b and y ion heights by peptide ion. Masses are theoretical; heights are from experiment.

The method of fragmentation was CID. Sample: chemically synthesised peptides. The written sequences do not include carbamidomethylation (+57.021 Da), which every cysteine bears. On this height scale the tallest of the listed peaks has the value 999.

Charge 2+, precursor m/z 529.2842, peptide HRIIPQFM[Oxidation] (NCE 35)
    166.053/20 <y1>
    294.167/40 <b2>
    313.122/160 <y2>
    373.227/40 <b6^2>
    407.251/20 <b3>
    446.761/90 <b7^2>
    520.335/999 <b4>
    538.233/509 <y4>
    651.317/20 <y5>
    745.447/90 <b6>
    892.515/60 <b7>

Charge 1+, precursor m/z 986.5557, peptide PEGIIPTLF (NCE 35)
    279.170/20 <y2>
    284.124/80 <b3>
    380.218/10 <y3>
    397.208/450 <b4>
    477.271/999 <y4>
    510.292/849 <b5>
    590.355/240 <y5>
    607.345/50 <b6>
    708.393/290 <b7>
    760.460/20 <y7>
    821.477/829 <b8>

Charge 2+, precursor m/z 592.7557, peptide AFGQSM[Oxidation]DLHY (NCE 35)
    182.081/94 <y1>
    219.113/306 <b2>
    276.134/82 <b3>
    319.140/165 <y2>
    391.163/35 <y6^2>
    404.193/188 <b4>
    432.224/247 <y3>
    455.192/106 <y7^2>
    483.703/494 <y8^2>
    491.225/71 <b5>
    502.219/670 <b9^2>
    547.251/282 <y4>
    557.237/282 <y9^2>
    638.260/59 <b6>
    694.286/200 <y5>
    753.287/153 <b7>
    781.319/823 <y6>
    866.371/71 <b8>
    909.377/94 <y7>
    966.399/999 <y8>
    1003.430/129 <b9>

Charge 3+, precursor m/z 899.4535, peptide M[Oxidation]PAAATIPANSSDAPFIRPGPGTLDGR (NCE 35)
    316.133/10 <b3>
    387.170/30 <b4>
    458.207/30 <b5>
    559.254/20 <b6>
    672.339/50 <b7>
    691.881/20 <y13^2>
    727.399/170 <y14^2>
    869.448/20 <y9>
    871.945/90 <y17^2>
    928.966/10 <y18^2>
    1013.011/999 <y20^2>
    1069.553/150 <y21^2>
    1120.077/290 <y22^2>
    1155.595/260 <y23^2>
    1191.114/320 <y24^2>
    1226.633/80 <y25^2>
    1233.110/30 <b25^2>
    1243.562/20 <b13>
    1275.159/20 <y26^2>
    1453.791/20 <y14>

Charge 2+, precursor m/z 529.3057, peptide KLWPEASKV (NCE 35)
    242.186/150 <b2>
    246.181/50 <y2>
    315.676/20 <y6^2>
    333.213/70 <y3>
    404.250/170 <y4>
    408.716/50 <y7^2>
    428.266/729 <b3>
    470.766/150 <b8^2>
    630.346/999 <y6>
    654.361/150 <b5>
    725.398/190 <b6>
    812.430/420 <b7>
    816.425/809 <y7>
    929.509/519 <y8>
    940.525/120 <b8>

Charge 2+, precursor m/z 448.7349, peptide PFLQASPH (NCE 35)
    156.077/150 <y1>
    245.128/579 <b2>
    253.130/220 <y2>
    326.674/20 <y6^2>
    340.162/170 <y3>
    358.213/260 <b3>
    400.208/60 <y7^2>
    411.199/270 <y4>
    486.271/150 <b4>
    539.257/280 <y5>
    557.308/140 <b5>
    644.340/90 <b6>
    652.341/999 <y6>
    741.393/80 <b7>
    799.410/160 <y7>

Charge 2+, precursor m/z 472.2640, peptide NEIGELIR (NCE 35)
    175.119/50 <y1>
    244.093/470 <b2>
    288.203/70 <y2>
    350.721/20 <y6^2>
    357.177/529 <b3>
    401.287/90 <y3>
    414.198/30 <b4>
    415.243/30 <y7^2>
    530.330/60 <y4>
    543.241/30 <b5>
    587.351/999 <y5>
    656.325/30 <b6>
    700.435/929 <y6>
    769.409/30 <b7>

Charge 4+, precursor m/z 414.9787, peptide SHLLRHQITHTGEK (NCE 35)
    147.113/50 <y1>
    167.092/20 <y3^2>
    217.616/30 <y4^2>
    225.098/410 <b2>
    226.137/60 <b4^2>
    286.145/30 <y5^2>
    291.500/20 <b7^3>
    304.187/40 <b5^2>
    333.177/60 <y3>
    336.669/30 <y6^2>
    338.182/110 <b3>
    350.849/10 <y9^3>
    362.877/30 <b9^3>
    372.717/50 <b6^2>
    402.883/90 <y10^3>
    408.563/70 <b10^3>
    434.225/310 <y4>
    436.746/100 <b7^2>
    440.577/220 <y11^3>
    442.246/40 <b11^3>
    451.266/10 <b4>
    457.241/30 <y8^2>
    461.253/40 <b12^3>
    478.272/999 <y12^3>
    493.288/70 <b8^2>
    504.267/410 <b13^3>
    523.958/40 <y13^3>
    525.770/40 <y9^2>
    543.812/70 <b9^2>
    571.283/40 <y5>
    603.821/30 <y10^2>
    612.341/50 <b10^2>
    672.331/40 <y6>

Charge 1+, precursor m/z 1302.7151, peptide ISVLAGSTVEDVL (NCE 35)
    628.366/46 <b7>
    675.356/31 <y6>
    729.414/15 <b8>
    819.409/46 <y8>
    828.483/138 <b9>
    890.447/46 <y9>
    957.525/108 <b10>
    1003.531/92 <y10>
    1072.552/569 <b11>
    1102.599/46 <y11>
    1171.620/999 <b12>

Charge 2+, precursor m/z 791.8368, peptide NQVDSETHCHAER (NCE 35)
    243.109/210 <b2>
    304.162/180 <y2>
    342.177/180 <b3>
    375.199/250 <y3>
    405.177/20 <y6^2>
    457.204/220 <b4>
    512.258/619 <y4>
    536.212/10 <b9^2>
    544.236/20 <b5>
    563.738/350 <y9^2>
    621.252/260 <y10^2>
    640.260/20 <b11^2>
    670.786/529 <y11^2>
    672.288/999 <y5>
    673.279/170 <b6>
    704.781/70 <b12^2>
    734.815/160 <y12^2>
    774.326/639 <b7>
    809.347/529 <y6>
    910.395/799 <y7>
    911.385/539 <b8>
    1039.437/200 <y8>
    1071.416/210 <b9>
    1126.469/959 <y9>
    1208.475/130 <b10>
    1241.496/569 <y10>
    1279.512/90 <b11>
    1340.565/430 <y11>
    1408.555/260 <b12>

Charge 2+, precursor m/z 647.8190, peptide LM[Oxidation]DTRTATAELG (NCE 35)
    189.123/20 <y2>
    261.127/10 <b2>
    318.166/30 <y3>
    376.154/20 <b3>
    389.203/30 <y4>
    453.721/10 <b8^2>
    477.201/20 <b4>
    489.240/50 <b9^2>
    490.251/50 <y5>
    553.761/999 <b10^2>
    561.288/20 <y6>
    591.277/50 <y11^2>
    610.303/989 <b11^2>
    633.302/60 <b5>
    734.350/20 <b6>
    805.387/100 <b7>
    818.437/30 <y8>
    906.435/120 <b8>
    919.484/30 <y9>
    977.472/150 <b9>
    1034.511/50 <y10>
    1106.515/180 <b10>

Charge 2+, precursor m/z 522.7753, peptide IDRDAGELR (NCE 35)
    175.119/70 <y1>
    229.118/20 <b2>
    288.203/919 <y2>
    379.177/20 <b7^2>
    385.219/30 <b3>
    408.720/869 <y7^2>
    466.233/30 <y8^2>
    474.267/50 <y4>
    500.246/330 <b4>
    545.304/310 <y5>
    571.283/20 <b5>
    628.305/50 <b6>
    660.331/100 <y6>
    757.348/999 <b7>
    870.432/130 <b8>

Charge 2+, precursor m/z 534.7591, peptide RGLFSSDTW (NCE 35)
    205.097/392 <y1>
    306.145/137 <y2>
    327.214/59 <b3>
    421.172/39 <y3>
    432.714/255 <b8^2>
    474.282/137 <b4>
    508.204/78 <y4>
    561.314/98 <b5>
    595.236/78 <y5>
    648.346/59 <b6>
    742.304/39 <y6>
    763.373/176 <b7>
    864.421/999 <b8>

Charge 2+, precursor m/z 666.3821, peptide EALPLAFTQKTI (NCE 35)
    201.087/60 <b2>
    233.150/100 <y2>
    314.171/150 <b3>
    361.245/110 <y3>
    369.213/20 <y6^2>
    404.732/20 <y7^2>
    411.224/30 <b4>
    461.274/10 <y8^2>
    489.303/70 <y4>
    509.800/999 <y9^2>
    524.308/110 <b5>
    550.311/90 <b10^2>
    566.342/519 <y10^2>
    590.351/539 <y5>
    595.345/290 <b6>
    600.835/989 <b11^2>
    737.419/350 <y6>
    742.413/210 <b7>
    808.456/330 <y7>
    843.461/90 <b8>
    921.540/70 <y8>
    971.520/140 <b9>
    1018.593/939 <y9>
    1099.615/260 <b10>
    1131.677/70 <y10>
    1200.662/30 <b11>